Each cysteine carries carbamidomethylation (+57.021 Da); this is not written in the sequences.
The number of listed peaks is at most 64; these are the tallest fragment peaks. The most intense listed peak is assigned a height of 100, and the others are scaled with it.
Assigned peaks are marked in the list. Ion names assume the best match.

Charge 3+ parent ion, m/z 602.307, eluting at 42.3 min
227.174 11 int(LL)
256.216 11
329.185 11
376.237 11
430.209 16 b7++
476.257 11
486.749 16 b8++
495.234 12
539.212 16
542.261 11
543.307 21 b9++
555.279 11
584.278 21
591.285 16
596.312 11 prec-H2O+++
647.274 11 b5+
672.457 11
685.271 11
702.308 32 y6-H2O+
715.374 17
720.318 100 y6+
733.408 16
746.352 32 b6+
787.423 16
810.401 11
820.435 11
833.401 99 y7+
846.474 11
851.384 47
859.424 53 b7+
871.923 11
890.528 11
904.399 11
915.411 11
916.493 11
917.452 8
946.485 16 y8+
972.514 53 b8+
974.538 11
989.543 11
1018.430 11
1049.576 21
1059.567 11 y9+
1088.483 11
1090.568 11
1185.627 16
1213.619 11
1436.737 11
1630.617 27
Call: KMEEEVLLLEDQNSK
P(correct): 90%
Calculated mass: 1803.8924 Da; Intensity explained: 50%; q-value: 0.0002; Protein match: Myosin-10 (Myh10, Q61879); Location: 982-996; Taxon: Mus musculus; Neutral mass: 1803.899 Da

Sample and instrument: The sample derives from Mus musculus. Recorded for this sample: time: adult. enzyme=trypsin. Acquisition was done on TripleTOF 5600.